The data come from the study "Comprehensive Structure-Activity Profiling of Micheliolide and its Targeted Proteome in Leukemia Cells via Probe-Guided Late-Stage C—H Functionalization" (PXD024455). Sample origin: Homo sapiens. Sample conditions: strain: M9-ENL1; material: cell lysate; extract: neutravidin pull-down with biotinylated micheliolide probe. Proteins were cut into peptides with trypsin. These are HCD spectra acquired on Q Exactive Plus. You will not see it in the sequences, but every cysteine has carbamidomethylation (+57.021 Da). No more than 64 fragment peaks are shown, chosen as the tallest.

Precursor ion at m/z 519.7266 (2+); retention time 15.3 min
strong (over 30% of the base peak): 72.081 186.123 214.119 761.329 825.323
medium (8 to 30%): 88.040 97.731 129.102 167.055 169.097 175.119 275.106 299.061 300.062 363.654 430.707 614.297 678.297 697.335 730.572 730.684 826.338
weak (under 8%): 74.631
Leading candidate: NVM[Oxidation]NM[Oxidation]QNR
Conf.: 90%
Error: +0.4 ppm
Share of listed intensity explained: 50%
Backbone bonds with an ion: 3 of 7
Protein: E3 ubiquitin-protein ligase UBR5 (UBR5, O95071)
Location: 2110-2117
Species: Homo sapiens
Stretches of unproven order: N1-V2, N4-N7
Fragment ions: 72.081 (Imm-V), 175.119 (y1+), 186.123 (a2+), 214.119 (b2+), 614.297 (y5-CH4SO+), 678.297 (y5+), 825.323 (y6+)